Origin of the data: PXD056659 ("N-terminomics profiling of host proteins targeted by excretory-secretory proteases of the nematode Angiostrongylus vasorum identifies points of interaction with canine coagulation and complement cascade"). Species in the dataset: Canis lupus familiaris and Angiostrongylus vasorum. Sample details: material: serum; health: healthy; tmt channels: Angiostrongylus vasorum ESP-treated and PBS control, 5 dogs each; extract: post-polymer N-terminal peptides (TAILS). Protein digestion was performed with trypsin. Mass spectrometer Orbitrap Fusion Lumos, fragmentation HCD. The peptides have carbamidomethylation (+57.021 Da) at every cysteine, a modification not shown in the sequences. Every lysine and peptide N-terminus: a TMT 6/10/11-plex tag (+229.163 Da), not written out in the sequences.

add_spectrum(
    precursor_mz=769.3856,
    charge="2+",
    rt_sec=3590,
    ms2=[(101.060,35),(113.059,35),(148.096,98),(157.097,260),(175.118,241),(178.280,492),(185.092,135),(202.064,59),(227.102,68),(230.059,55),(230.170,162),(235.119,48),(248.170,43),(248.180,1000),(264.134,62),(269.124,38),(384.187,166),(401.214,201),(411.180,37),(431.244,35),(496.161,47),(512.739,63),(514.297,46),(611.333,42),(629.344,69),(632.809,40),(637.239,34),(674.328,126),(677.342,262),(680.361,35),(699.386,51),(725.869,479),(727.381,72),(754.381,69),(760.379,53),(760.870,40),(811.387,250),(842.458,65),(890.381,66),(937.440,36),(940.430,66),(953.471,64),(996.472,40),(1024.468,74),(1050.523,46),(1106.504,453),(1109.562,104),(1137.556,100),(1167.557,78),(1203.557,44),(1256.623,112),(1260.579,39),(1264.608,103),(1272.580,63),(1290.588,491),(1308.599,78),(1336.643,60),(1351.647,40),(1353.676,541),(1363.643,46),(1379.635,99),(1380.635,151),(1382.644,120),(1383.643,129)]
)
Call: SPPSEHCIPER
Estimated probability: 0.99
Molecular formula: C62[13C]4H105N18[15N]O21S
Error: +0.6 ppm
Explained intensity: 29%
Bonds covered: 6 of 10
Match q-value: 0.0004
Precursor neutral mass: 1536.757 Da
What each peak is: 175.118 = y1+, 230.170 = whole tag, 384.187 = y3-NH3+, 401.214 = y3+, 411.180 = internal-HCI, 512.739 = b7++, 514.297 = y4+, 674.328 = y5+, 699.386 = a5+, 727.381 = b5+, 760.379 = prec-H2O++, 760.870 = prec-NH3++, 811.387 = y6+, 940.430 = y7+, 996.472 = a7+, 1024.468 = b7+, 1106.504 = y9-H2O+, 1109.562 = a8+, 1137.556 = b8+, 1203.557 = y10-H2O+, 1363.643 = b10+